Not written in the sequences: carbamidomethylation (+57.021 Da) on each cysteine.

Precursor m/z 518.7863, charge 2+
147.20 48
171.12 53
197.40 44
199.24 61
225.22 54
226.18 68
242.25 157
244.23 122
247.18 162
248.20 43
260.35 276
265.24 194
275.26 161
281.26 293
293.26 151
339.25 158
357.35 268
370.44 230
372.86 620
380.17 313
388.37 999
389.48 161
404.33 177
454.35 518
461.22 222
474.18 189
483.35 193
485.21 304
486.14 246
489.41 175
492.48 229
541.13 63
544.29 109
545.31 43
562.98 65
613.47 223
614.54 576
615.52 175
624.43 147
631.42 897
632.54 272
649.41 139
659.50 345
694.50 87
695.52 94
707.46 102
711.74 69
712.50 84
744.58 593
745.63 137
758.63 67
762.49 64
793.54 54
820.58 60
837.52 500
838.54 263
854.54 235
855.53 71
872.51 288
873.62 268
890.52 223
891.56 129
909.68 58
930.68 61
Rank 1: KMKTCLQK
Posterior probability: 0.90
Competing matches: EYLQDKLK (prob. 0.05)
More than one sequence is compatible with the scan.
Mods: only the fixed ones | Monoisotopic mass: 1035.5569 Da | Mass error: +1.1 ppm | Bond coverage: 4 of 7 | Order taken from the database: K1-M2, K3-T4, C5-L6
Marked peaks under the best match:
y1 +K: 147.20
y2 +Q: 275.26
b2 +KM: 260.35
b4 +KT: 489.41
b6 +CL: 762.49
b7 +Q: 890.52
b2-H2O: 242.25
b5-H2O: 631.42
b6-H2O: 744.58
b7-H2O: 872.51
b3-H2O or y3-H2O: 370.44
y3 or b3: 388.37
y5 or b5: 649.41
b5-H2O+i: 632.54
b6-H2O+i: 745.63
b7+i: 891.56

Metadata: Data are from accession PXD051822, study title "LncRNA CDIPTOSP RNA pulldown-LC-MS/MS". Organism of origin: Homo sapiens. Conditions of this sample: strain: SKOV3; material: cell lysate; health: ovarian cancer; extract: RNA pulldown, in-gel digest. Proteins were digested with trypsin. Spectra from LTQ Orbitrap Velos. Expect fragment mass errors of up to 0.5 m/z.